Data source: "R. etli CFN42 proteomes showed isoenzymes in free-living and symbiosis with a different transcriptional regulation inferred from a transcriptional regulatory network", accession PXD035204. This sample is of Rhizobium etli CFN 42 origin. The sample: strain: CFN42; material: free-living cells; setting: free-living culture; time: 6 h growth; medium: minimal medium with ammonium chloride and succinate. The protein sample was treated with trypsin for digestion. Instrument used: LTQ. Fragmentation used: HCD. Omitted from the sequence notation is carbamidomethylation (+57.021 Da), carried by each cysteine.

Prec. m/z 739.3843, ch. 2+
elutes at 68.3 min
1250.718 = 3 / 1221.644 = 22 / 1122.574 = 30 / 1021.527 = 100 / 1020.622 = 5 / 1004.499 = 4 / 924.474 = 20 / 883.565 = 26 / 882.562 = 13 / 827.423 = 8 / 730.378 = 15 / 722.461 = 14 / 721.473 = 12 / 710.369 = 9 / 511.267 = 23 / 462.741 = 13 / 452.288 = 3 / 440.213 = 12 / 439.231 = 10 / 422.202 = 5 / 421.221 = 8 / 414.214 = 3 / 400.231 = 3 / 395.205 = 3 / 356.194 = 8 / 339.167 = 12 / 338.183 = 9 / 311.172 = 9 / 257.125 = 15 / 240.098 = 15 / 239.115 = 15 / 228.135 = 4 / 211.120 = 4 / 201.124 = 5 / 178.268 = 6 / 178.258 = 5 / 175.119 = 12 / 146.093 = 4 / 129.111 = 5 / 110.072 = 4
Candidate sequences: {"QQVTPPPMQAPQR": 0.99}
Chemical formula: C63H104N20O19S
Calculated monoisotopic mass: 1476.7507 Da
Explained intensity: 69%
Bond coverage: 7 of 12
Neutral mass: 1476.754 Da
Order not fixed by the main ion series: P7-A10, P11-Q12
Matched peaks: y1 = 175.119 | y3 = 400.231 | y7 = 827.423 | y7++ = 414.214 | y8 = 924.474 | y8++ = 462.741 | y9 = 1021.527 | y9++ = 511.267 | y10 = 1122.574 | y11 = 1221.644 | b2 = 257.125 | b3 = 356.194 | y9-NH3 = 1004.499 | b2-H2O = 239.115 | b2-NH3 = 240.098 | b3-H2O = 338.183 | b3-NH3 = 339.167 | b4-H2O = 439.231 | b4-NH3 = 440.213 | VT internal = 201.124 | QV internal = 228.135